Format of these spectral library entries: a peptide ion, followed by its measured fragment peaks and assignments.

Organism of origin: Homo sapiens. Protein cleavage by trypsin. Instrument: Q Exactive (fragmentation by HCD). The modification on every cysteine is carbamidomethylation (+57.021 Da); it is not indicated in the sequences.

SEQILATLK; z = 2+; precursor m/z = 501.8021
70.066 : 34
72.082 : 38
74.061 : 11 imm(T)
84.046 : 13 imm(E-H2O)
84.082 : 24 imm(K-NH3)
86.098 : 100 imm(L/I)
88.040 : 9
101.072 : 25 imm(Q)
102.056 : 15 imm(E)
104.054 : 14
110.072 : 23
115.088 : 31
120.083 : 63
129.104 : 35 y1-H2O+
130.088 : 20 y1-NH3+
136.077 : 39
143.084 : 9
143.120 : 11
147.115 : 41 y1+
175.122 : 13
189.090 : 30 a2+
191.119 : 9
201.126 : 16
203.106 : 12
212.400 : 9
217.085 : 19 b2+
228.137 : 10
235.111 : 63
260.201 : 12 y2+
262.143 : 13
263.106 : 11
345.150 : 9 b3+
384.756 : 11 y7-H2O++
432.281 : 10 y4+
476.281 : 12
545.383 : 18
577.336 : 25
658.454 : 14 y6+
740.401 : 31
786.511 : 9 y7+
Posterior probability: 99%